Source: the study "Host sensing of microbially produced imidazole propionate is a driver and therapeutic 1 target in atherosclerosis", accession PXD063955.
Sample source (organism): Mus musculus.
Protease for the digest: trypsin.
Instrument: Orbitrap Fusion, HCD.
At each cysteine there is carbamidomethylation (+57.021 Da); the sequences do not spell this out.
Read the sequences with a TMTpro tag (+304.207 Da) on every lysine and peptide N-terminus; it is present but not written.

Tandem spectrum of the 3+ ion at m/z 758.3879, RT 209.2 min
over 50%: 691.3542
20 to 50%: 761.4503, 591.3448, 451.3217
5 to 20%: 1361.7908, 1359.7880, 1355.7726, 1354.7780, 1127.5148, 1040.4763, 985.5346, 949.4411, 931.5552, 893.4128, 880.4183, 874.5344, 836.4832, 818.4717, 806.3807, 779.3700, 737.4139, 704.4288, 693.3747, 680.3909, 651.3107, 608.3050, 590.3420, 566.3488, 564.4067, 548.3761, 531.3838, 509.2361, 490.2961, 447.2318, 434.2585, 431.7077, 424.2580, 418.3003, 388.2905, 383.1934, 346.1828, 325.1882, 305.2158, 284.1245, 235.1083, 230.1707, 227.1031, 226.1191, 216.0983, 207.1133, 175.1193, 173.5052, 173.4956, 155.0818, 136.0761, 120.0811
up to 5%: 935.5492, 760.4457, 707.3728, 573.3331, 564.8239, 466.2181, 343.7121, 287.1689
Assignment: GQTLGLGNTSFSDPFTGGGR
Match probability: 99%
Modifications: only the fixed ones | Chemical formula: C92[13C]7H154N26[15N]2O33 | Theoretical neutral mass: 2272.1409 Da | Share of listed intensity explained: 48% | Bond coverage: 14 of 19 | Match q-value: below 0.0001 | Protein's organism: Mus musculus | Measured neutral mass: 2272.142 Da | Order not fixed by the main ion series: G1-Q2, N8-T9, P14-F15
Fragment ions: imm F 120.0811; y1 175.1193; internal SF-CO 207.1133; internal NT 216.0983; internal SF 235.1083; tag ion 305.2158; y4 346.1828; y5 447.2318; b2 490.2961; b3-H2O 573.3331; b3 591.3448; y7 691.3542; b4 704.4288; b5 761.4503; y8 806.3807; b6 874.5344; y9 893.4128; b7 931.5552; y10 1040.4763; y11 1127.5148